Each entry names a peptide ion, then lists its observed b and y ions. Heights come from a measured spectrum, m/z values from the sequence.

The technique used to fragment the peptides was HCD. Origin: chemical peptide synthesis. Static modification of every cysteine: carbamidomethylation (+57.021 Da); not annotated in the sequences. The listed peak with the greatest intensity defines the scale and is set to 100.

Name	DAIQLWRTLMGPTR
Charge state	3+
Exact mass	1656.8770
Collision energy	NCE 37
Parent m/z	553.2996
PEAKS
m/z 175.1190 intensity 15 id y1 / m/z 187.0713 intensity 16 id b2 / m/z 187.1133 intensity 1 id y3(2+) / m/z 276.1666 intensity 1 id y2 / m/z 300.1554 intensity 9 id b3 / m/z 373.2194 intensity 6 id y3 / m/z 428.2140 intensity 3 id b4 / m/z 430.2408 intensity 21 id y4 / m/z 442.2429 intensity 1 id b7(2+) / m/z 466.2607 intensity 9 id y8(2+) /
m/z 541.2980 intensity 2 id b5 / m/z 559.3004 intensity 39 id y9(2+) / m/z 561.2814 intensity 32 id y5 / m/z 615.8424 intensity 61 id y10(2+) / m/z 674.3654 intensity 7 id y6 / m/z 679.8717 intensity 100 id y11(2+) / m/z 727.3774 intensity 1 id b6 / m/z 736.4138 intensity 31 id y12(2+) / m/z 771.9323 intensity 1 id y13(2+) / m/z 775.4131 intensity 15 id y7 /
m/z 883.4785 intensity 2 id b7 / m/z 984.5261 intensity 4 id b8 / m/z 1097.6102 intensity 1 id b9
END

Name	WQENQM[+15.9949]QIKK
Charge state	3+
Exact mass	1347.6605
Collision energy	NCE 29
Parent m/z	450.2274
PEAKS
m/z 147.1128 intensity 100 id y1 / m/z 275.2078 intensity 85 id y2 / m/z 315.1452 intensity 21 id b2 / m/z 332.1965 intensity 11 id y5(2+) / m/z 388.2918 intensity 36 id y3 / m/z 396.2258 intensity 6 id y6(2+) / m/z 444.1878 intensity 5 id b3 / m/z 453.2473 intensity 41 id y7(2+) / m/z 516.3504 intensity 42 id y4 / m/z 517.7686 intensity 55 id y8(2+) /
m/z 558.2307 intensity 7 id b4 / m/z 581.7979 intensity 60 id y9(2+) / m/z 663.3858 intensity 41 id y5 / m/z 686.2892 intensity 6 id b5 / m/z 791.4444 intensity 11 id y6 / m/z 905.4873 intensity 25 id y7
END

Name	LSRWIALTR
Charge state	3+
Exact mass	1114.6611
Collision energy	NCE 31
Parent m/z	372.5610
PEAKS
m/z 175.1190 intensity 28 id y1 / m/z 195.1290 intensity 1 id y3(2+) / m/z 201.1234 intensity 1 id b2 / m/z 272.1555 intensity 1 id b4(2+) / m/z 276.1666 intensity 24 id y2 / m/z 357.2245 intensity 23 id b3 / m/z 389.2507 intensity 43 id y3 / m/z 458.2798 intensity 9 id y7(2+) / m/z 460.2878 intensity 76 id y4 / m/z 501.7958 intensity 100 id y8(2+) /
m/z 543.3038 intensity 21 id b4 / m/z 573.3719 intensity 9 id y5 / m/z 656.3879 intensity 8 id b5 / m/z 727.4250 intensity 11 id b6 / m/z 759.4512 intensity 12 id y6
END

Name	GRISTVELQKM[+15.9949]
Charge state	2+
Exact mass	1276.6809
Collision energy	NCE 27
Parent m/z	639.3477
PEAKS
m/z 166.0532 intensity 18 id y1 / m/z 214.1299 intensity 3 id b2 / m/z 294.1482 intensity 45 id y2 / m/z 327.2139 intensity 2 id b3 / m/z 372.2060 intensity 4 id b7(2+) / m/z 414.2459 intensity 2 id b4 / m/z 422.2068 intensity 10 id y3 / m/z 428.7480 intensity 6 id b8(2+) / m/z 492.7773 intensity 3 id b9(2+) / m/z 515.2936 intensity 3 id b5 /
m/z 535.2908 intensity 9 id y4 / m/z 556.8248 intensity 4 id b10(2+) / m/z 614.3621 intensity 17 id b6 / m/z 664.3334 intensity 7 id y5 / m/z 743.4046 intensity 47 id b7 / m/z 763.4019 intensity 2 id y6 / m/z 856.4887 intensity 46 id b8 / m/z 864.4495 intensity 1 id y7 / m/z 951.4816 intensity 2 id y8 / m/z 984.5472 intensity 100 id b9 /
m/z 1064.5657 intensity 3 id y9 / m/z 1112.6422 intensity 17 id b10
END

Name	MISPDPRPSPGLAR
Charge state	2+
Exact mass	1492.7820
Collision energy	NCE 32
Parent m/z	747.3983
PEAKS
m/z 175.1190 intensity 4 id y1 / m/z 245.1318 intensity 1 id b2 / m/z 246.1561 intensity 1 id y2 / m/z 332.1638 intensity 1 id b3 / m/z 349.2032 intensity 1 id y7(2+) / m/z 427.2538 intensity 1 id y8(2+) / m/z 475.7802 intensity 100 id y9(2+) / m/z 513.3143 intensity 1 id y5 / m/z 581.8200 intensity 1 id y11(2+) / m/z 625.3360 intensity 1 id y12(2+) /
m/z 697.3992 intensity 6 id y7 / m/z 797.3975 intensity 1 id b7 / m/z 950.5530 intensity 1 id y9 / m/z 981.4822 intensity 1 id b9 / m/z 1135.5564 intensity 1 id b11 / m/z 1248.6405 intensity 1 id b12 / m/z 1319.6776 intensity 1 id b13
END

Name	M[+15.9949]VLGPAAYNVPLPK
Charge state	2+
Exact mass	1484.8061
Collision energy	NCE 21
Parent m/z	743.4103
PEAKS
m/z 147.1128 intensity 1 id y1 / m/z 244.1656 intensity 26 id y2 / m/z 247.1111 intensity 75 id b2 / m/z 357.2496 intensity 2 id y3 / m/z 360.1952 intensity 100 id b3 / m/z 417.2166 intensity 36 id b4 / m/z 454.3024 intensity 44 id y4 / m/z 514.2694 intensity 1 id b5 / m/z 535.3057 intensity 14 id y10(2+) / m/z 553.3708 intensity 5 id y5 /
m/z 563.8164 intensity 8 id y11(2+) / m/z 585.3065 intensity 8 id b6 / m/z 620.3585 intensity 42 id y12(2+) / m/z 656.3436 intensity 12 id b7 / m/z 667.4138 intensity 8 id y6 / m/z 669.8926 intensity 2 id y13(2+) / m/z 819.4069 intensity 4 id b8 / m/z 830.4771 intensity 21 id y7 / m/z 901.5142 intensity 13 id y8 / m/z 933.4499 intensity 2 id b9 /
m/z 972.5513 intensity 3 id y9 / m/z 1032.5183 intensity 17 id b10 / m/z 1069.6040 intensity 57 id y10 / m/z 1126.6255 intensity 89 id y11 / m/z 1129.5710 intensity 1 id b11 / m/z 1239.7096 intensity 40 id y12 / m/z 1242.6552 intensity 7 id b12 / m/z 1338.7780 intensity 1 id y13
END

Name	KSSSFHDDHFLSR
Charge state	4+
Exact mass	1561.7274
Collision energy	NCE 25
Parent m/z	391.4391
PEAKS
m/z 175.1190 intensity 9 id y1 / m/z 216.1343 intensity 1 id b2 / m/z 261.6554 intensity 20 id y4(2+) / m/z 262.1510 intensity 54 id y2 / m/z 330.1848 intensity 14 id y5(2+) / m/z 337.6665 intensity 1 id b6(2+) / m/z 342.8299 intensity 21 id y8(3+) / m/z 347.8177 intensity 4 id b9(3+) / m/z 375.2350 intensity 93 id y3 / m/z 390.1983 intensity 4 id b4 /
m/z 391.8527 intensity 7 id y9(3+) / m/z 395.1799 intensity 1 id b7(2+) / m/z 396.8405 intensity 1 id b10(3+) / m/z 420.8634 intensity 19 id y10(3+) / m/z 445.2118 intensity 39 id y7(2+) / m/z 449.8741 intensity 33 id y11(3+) / m/z 452.6934 intensity 4 id b8(2+) / m/z 478.8847 intensity 100 id y12(3+) / m/z 513.7412 intensity 68 id y8(2+) / m/z 521.2228 intensity 26 id b9(2+) /
m/z 522.3035 intensity 57 id y4 / m/z 537.2667 intensity 4 id b5 / m/z 587.2755 intensity 18 id y9(2+) / m/z 594.7571 intensity 2 id b10(2+) / m/z 630.7914 intensity 39 id y10(2+) / m/z 659.3624 intensity 5 id y5 / m/z 674.3074 intensity 14 id y11(2+) / m/z 774.3893 intensity 5 id y6 / m/z 889.4163 intensity 10 id y7 / m/z 904.3795 intensity 4 id b8 /
m/z 1026.4752 intensity 1 id y8
END